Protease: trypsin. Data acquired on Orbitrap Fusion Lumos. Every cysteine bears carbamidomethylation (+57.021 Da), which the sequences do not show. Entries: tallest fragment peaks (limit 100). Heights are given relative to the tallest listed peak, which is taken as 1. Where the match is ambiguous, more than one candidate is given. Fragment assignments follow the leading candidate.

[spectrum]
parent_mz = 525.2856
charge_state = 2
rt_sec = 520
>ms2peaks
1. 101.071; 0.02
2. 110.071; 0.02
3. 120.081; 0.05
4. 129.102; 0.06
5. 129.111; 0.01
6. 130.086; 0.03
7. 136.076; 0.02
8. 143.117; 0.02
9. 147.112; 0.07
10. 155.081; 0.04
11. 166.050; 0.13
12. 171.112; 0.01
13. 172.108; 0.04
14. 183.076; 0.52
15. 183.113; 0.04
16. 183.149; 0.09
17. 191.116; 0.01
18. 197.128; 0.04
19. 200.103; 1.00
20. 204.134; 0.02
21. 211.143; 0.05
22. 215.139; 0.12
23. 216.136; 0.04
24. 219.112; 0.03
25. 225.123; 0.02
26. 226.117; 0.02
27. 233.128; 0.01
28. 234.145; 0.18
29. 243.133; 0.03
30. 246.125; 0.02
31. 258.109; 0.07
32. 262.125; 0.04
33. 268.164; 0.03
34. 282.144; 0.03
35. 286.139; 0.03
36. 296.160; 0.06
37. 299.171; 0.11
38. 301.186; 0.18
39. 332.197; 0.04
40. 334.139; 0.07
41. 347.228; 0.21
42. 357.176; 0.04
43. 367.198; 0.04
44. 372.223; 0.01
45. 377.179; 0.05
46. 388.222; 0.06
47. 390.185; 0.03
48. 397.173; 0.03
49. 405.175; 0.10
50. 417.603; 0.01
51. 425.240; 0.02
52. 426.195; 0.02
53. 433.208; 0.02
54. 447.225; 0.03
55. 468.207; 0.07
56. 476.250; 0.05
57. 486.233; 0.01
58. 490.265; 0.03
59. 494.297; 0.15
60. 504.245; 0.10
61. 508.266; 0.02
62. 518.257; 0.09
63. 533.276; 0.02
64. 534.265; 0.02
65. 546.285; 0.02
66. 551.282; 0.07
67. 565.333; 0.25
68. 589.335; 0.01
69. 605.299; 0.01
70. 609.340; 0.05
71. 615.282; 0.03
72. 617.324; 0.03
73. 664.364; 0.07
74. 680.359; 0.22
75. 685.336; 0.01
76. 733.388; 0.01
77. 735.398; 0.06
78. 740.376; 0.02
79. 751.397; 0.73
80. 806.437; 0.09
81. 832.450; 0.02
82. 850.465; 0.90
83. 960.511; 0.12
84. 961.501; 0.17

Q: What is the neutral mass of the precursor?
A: Take the m/z, subtract 1.00728, multiply what remains by 2, and you get 1048.557 Da.

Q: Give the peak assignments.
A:
mz,ion
101.071,imm. Q
120.081,imm. F
129.102,y1-H2O
130.086,y1-NH3
143.117,internal VA-CO
147.112,y1
171.112,internal VA
172.108,a2
183.076,b2-NH3
191.116,internal AF-CO
200.103,b2
216.136,y2-H2O
219.112,internal AF
234.145,y2
258.109,internal ADA
282.144,b3-NH3
286.139,internal VAD
299.171,b3
332.197,internal AFL
334.139,internal DAF
347.228,y3
357.176,internal VADA
367.198,y7-H2O++
405.175,internal ADAF
447.225,internal DAFL
468.207,b5-NH3
494.297,y4
565.333,y5
680.359,y6
733.388,y7-H2O
751.397,y7
832.450,y8-H2O
850.465,y8
960.511,y9-H2O
961.501,y9-NH3

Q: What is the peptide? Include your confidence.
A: AQVADAFLSK
Estimated probability: 99%
Lower-ranked matches: none in contention